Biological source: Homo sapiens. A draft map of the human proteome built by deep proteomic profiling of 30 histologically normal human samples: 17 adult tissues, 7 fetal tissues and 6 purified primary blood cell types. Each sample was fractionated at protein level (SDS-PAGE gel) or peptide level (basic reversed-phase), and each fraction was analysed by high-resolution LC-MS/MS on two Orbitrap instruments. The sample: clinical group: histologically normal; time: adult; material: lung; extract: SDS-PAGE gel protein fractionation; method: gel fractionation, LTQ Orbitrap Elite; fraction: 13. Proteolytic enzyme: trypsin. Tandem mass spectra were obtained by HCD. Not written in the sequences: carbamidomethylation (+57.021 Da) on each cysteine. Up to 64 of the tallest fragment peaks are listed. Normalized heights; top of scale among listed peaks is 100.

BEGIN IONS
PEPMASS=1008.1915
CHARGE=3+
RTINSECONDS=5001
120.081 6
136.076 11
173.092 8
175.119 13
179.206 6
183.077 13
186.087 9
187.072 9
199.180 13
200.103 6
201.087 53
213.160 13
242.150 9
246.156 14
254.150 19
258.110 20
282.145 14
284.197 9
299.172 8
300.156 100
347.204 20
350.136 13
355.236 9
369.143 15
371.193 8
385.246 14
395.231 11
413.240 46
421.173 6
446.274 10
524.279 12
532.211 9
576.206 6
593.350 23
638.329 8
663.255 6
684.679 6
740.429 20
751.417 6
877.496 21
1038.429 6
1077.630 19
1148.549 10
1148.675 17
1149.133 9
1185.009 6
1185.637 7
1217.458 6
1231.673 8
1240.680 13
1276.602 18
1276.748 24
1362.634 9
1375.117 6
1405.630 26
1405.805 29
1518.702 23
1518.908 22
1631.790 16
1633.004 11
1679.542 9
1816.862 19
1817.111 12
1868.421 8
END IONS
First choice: EAVLIQAGEYMGQLLEQASLHFFVTAR isolated at M+1 - high, 90%
Modifications: none
Backbone bonds with an ion: 7 of 26
Protein match: Coagulation factor XIII A chain (F13A1, P00488)
Protein positions: 586-612
Taxon: Homo sapiens
Order not fixed by the main ion series: E1-A2, I5-F23
Annotated peaks: 175.12 y1 | 246.16 y2 | 347.20 y3 | 446.27 y4 | 201.09 b2 | 300.16 b3 | 413.24 b4 | 183.08 b2-H2O | 282.15 b3-H2O | 395.23 b4-H2O | 173.09 a2 | 385.25 a4 | 258.11 int AGE | 284.20 int AVL | 299.17 int GQL | 350.14 int GEY | 355.24 int LIQ | 371.19 int LEQ | 421.17 int AGEY | 120.08 F immonium | 136.08 Y immonium